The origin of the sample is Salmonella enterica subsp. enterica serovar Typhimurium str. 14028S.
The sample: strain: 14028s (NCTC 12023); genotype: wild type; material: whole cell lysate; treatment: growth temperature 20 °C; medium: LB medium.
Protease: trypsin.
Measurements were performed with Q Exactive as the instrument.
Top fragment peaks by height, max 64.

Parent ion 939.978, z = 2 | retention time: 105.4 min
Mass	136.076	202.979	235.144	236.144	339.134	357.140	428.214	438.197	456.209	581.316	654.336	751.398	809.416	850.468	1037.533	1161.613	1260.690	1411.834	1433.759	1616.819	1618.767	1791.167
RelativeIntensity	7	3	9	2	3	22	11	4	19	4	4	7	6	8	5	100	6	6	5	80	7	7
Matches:
  YVPSGDVPDVVQESFIK (90%)
Modified residues: none
Formula: C86H131N19O28
Calculated monoisotopic mass: 1877.9411 Da
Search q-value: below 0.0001
Observed mass: 1877.941 Da
Assigned peaks: 136.076 is imm. Y; 235.144 is a2; 357.140 is int(PSGD); 456.209 is int(PSGDV); 581.316 is y10++; 751.398 is y6; 850.468 is y7; 1161.613 is y10; 1260.690 is y11; 1616.819 is y15